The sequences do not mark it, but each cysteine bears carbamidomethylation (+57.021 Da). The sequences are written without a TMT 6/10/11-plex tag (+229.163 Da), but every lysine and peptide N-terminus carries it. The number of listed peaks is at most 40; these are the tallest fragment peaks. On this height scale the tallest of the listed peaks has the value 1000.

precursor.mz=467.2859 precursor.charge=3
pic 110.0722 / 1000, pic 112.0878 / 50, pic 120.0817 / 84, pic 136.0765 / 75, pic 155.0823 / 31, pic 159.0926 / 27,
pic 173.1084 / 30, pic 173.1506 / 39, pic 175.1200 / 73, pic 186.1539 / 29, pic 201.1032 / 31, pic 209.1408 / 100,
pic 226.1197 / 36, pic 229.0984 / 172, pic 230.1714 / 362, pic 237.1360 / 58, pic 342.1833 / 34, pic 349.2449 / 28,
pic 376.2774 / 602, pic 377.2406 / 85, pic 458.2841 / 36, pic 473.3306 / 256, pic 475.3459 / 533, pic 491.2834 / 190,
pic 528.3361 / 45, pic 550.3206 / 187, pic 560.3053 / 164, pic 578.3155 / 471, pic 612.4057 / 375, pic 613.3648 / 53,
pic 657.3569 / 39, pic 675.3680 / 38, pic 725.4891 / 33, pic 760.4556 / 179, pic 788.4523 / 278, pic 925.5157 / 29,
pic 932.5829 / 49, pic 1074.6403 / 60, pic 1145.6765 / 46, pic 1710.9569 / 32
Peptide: FNSPLHVK
Probability: 0.99
Other possibilities: none found
Modifications: only the fixed ones
Intensity explained: 80%
Cleavages seen: 7 of 7
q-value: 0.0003
Source protein: sn-glycerol-3-phosphate-binding periplasmic protein UgpB (ugpB, Q0K995)
Protein positions: 226-233
Precursor neutral mass: 1398.836 Da
Termini: one end was not made by the enzyme
Residues whose order the peaks leave open: none
Labelled peaks: 110.0722 = imm H | 120.0817 = imm F | 209.1408 = int. HV-CO | 230.1714 = tag ion | 237.1360 = int. HV | 349.2449 = a1+ | 376.2774 = y1+ | 377.2406 = b1+ | 475.3459 = y2+ | 491.2834 = b2+ | 550.3206 = a3+ | 560.3053 = b3-H2O+ | 578.3155 = b3+ | 612.4057 = y3+ | 657.3569 = b4-H2O+ | 675.3680 = b4+ | 725.4891 = y4+ | 760.4556 = a5+ | 788.4523 = b5+ | 925.5157 = b6+

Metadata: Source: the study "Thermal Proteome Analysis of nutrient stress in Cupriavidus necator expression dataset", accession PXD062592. Origin (species): Cupriavidus necator H16. Recorded for this sample: strain: H16; material: cells. The proteins were cleaved with trypsin. The data come from Q Exactive. The peak lists were processed by MaxQuant, which moves fragments of known charge to their 1+ m/z.